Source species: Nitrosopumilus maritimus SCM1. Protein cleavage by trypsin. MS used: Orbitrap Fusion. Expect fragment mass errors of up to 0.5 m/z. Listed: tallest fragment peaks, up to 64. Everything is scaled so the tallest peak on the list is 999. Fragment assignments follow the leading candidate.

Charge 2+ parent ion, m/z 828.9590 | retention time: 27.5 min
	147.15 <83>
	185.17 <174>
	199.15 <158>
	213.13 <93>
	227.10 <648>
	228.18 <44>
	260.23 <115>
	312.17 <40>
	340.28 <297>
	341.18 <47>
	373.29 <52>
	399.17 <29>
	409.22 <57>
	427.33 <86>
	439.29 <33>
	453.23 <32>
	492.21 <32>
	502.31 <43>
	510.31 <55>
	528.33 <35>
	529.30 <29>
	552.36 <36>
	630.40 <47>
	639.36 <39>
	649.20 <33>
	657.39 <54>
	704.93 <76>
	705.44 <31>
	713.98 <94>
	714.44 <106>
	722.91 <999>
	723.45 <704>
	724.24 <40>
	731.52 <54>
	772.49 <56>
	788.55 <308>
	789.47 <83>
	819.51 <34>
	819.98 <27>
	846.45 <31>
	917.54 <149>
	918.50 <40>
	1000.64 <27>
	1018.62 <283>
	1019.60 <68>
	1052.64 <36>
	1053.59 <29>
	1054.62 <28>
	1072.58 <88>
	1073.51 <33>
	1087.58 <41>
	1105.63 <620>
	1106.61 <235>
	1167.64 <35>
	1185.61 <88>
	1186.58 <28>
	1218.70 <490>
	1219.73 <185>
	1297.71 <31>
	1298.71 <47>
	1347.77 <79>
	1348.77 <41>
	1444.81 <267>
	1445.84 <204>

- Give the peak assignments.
  y1: 147.15
y2: 260.23
y3: 373.29
y4: 502.31
y5: 630.40
y6: 731.52
y7: 788.55
y8: 917.54
y9: 1018.62
y10: 1105.63
y11: 1218.70
y12: 1347.77
y13: 1444.81
y13^2: 722.91
y14^2: 772.49
b2: 213.13
b4: 439.29
b5: 552.36
b6: 639.36
y6-17: 714.44
y9-18: 1000.64
y10-18: 1087.58
y13-18^2: 713.98
a2: 185.17
precursor-18^2: 819.98
y7 iso1: 789.47
y8 iso1: 918.50
y9 iso1: 1019.60
y10 iso1: 1106.61
y11 iso1: 1219.73
y12 iso1: 1348.77
y13 iso1: 1445.84

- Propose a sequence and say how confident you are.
  IVPEISTEGTQEIIK (prob. 0.99)

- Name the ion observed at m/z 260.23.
  m/z 260.23 is due to y2, that is, the last 2 residues (IK), charge 1+.